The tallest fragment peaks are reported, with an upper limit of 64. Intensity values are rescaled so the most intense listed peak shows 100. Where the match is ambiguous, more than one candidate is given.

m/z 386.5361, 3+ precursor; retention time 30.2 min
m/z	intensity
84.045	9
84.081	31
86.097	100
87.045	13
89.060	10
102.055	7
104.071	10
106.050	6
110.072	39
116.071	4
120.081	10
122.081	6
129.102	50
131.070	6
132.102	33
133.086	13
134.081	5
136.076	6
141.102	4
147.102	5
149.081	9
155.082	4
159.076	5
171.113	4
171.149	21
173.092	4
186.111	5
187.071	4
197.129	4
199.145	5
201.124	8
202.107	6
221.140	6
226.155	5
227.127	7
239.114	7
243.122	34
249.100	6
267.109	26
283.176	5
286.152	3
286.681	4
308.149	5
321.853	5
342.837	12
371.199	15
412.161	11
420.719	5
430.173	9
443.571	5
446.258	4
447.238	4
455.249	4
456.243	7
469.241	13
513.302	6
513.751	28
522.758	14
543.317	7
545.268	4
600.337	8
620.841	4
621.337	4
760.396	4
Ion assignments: [(84.045, "immonium E-H2O"), (84.081, "immonium K-NH3"), (86.097, "immonium L/I"), (102.055, "immonium E"), (110.072, "immonium H"), (132.102, "y1"), (136.076, "immonium Y"), (155.082, "internal-GP"), (159.076, "internal-AD-CO"), (187.071, "internal-AD"), (226.155, "internal-PK"), (239.114, "a2"), (249.100, "b2-H2O"), (267.109, "b2"), (283.176, "internal-KGP"), (308.149, "b5++"), (412.161, "b3-H2O"), (420.719, "b7++"), (430.173, "b3"), (446.258, "y4"), (447.238, "b8-H2O++"), (456.243, "b8++"), (513.751, "b9++"), (543.317, "y5"), (600.337, "y6")]
Proposed peptides:
1. HEYKGPKADL (99%)
PTMs: none; Cleavages seen: 8 of 9; Protein match: Translocation protein SEC62 (SEC62, Q99442); Location: 284-293; Taxon: Homo sapiens; Order taken from the database: H1-E2

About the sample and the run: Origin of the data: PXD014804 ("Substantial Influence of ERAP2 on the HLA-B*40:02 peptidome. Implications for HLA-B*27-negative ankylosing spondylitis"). Derived from Homo sapiens. Sample details: strain: HMy2.C1R transfected with HLA-B*40:02; material: B lymphoblastoid cells; extract: HLA class I-bound peptides (W6/32 immunoaffinity, acid elution). Note that the peptides were measured with no protease digestion. Precursors were fragmented using HCD; instrument: Q Exactive.